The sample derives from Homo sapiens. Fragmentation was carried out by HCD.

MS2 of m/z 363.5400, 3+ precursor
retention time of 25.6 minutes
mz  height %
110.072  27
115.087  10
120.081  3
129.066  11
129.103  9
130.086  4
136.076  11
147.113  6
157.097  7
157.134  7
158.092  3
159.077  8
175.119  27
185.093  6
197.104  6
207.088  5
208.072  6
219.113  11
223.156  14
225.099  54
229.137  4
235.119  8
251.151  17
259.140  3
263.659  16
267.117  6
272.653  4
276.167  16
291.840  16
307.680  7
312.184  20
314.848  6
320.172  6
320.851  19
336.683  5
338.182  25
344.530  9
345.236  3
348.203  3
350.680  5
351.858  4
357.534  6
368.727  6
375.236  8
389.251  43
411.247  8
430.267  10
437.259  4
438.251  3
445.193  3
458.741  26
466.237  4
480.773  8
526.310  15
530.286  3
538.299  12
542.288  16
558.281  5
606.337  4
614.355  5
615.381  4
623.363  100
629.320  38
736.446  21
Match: GASHLPHLTR
Probability correct: 90%
Next best: none
Modifications: none | Theoretical neutral mass: 1087.5887 Da | Intensity explained: 67% | Bond coverage: 9 of 9 | Protein match: Phosphatidylinositol 3,4,5-trisphosphate 5-phosphatase 2 (INPPL1, O15357) | Protein's organism: Homo sapiens
Assigned peaks:
m/z 110.072: imm. H
m/z 129.066: b2
m/z 158.092: y1-17
m/z 159.077: internal-AS
m/z 175.119: y1
m/z 197.104: internal-SH-28
m/z 207.088: internal-SH-18
m/z 223.156: internal-HL-28
m/z 225.099: internal-SH
m/z 235.119: internal-PH
m/z 251.151: internal-HL
m/z 259.140: y2-17
m/z 263.659: y4(2+)
m/z 276.167: y2
m/z 291.840: y7(3+)
m/z 312.184: y5(2+)
m/z 320.172: internal-SHL-18
m/z 320.851: y8(3+)
m/z 338.182: internal-SHL
m/z 344.530: y9(3+)
m/z 348.203: internal-HLP
m/z 350.680: b7(2+)
m/z 357.534: precursor-18(3+)
m/z 368.727: y6(2+)
m/z 389.251: y3
m/z 437.259: y7(2+)
m/z 466.237: b5
m/z 480.773: y8(2+)
m/z 526.310: y4
m/z 606.337: y5-17
m/z 623.363: y5
m/z 736.446: y6